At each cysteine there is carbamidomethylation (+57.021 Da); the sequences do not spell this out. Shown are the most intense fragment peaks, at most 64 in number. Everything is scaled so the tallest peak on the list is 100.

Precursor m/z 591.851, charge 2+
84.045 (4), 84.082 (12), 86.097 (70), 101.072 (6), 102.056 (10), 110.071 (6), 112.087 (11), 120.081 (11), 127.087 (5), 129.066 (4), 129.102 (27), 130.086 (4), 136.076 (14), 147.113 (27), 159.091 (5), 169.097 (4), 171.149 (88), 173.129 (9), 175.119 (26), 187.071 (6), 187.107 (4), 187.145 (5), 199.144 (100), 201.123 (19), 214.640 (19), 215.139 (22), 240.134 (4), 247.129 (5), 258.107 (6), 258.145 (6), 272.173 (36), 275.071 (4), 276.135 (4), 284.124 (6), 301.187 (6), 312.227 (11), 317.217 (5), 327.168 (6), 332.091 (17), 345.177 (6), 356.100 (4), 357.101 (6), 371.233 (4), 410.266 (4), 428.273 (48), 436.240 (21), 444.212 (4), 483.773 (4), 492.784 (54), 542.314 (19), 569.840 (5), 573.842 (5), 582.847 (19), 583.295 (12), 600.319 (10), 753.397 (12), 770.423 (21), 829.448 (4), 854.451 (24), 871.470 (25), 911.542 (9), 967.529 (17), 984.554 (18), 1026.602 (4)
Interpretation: VVLTGLGDRPR
Estimated confidence: high
Calculated monoisotopic mass: 1181.6881 Da
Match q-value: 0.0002
Protein match: Uncharacterized protein (MXAN_6751, Q1CXK5)
Protein's organism: Myxococcus xanthus
Precursor neutral mass: 1181.687 Da
Order not shown by the fragments: G5-L6, G7-D8
Peak annotations: 175.12 is y1, 272.17 is y2, 428.27 is y3, 600.32 is y5, 770.42 is y7, 871.47 is y8, 436.24 is y8^2+, 984.55 is y9, 492.78 is y9^2+, 542.31 is y10^2+, 199.14 is b2, 312.23 is b3, 911.54 is b9, 583.30 is y5-NH3, 753.40 is y7-NH3, 854.45 is y8-NH3, 967.53 is y9-NH3, 483.77 is y9-H2O^2+, 171.15 is a2, 582.85 is p-H2O^2+, 187.15 is int. LT-CO, 215.14 is int. LT, 86.10 is immonium L/I, 112.09 is immonium R-NH3

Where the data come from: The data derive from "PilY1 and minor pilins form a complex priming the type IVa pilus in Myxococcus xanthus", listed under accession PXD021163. Source organism: Myxococcus xanthus DK 1622. Sample details: strain: DK1622 derivative. The peptides come from proteins digested with trypsin. MS instrument: Q Exactive.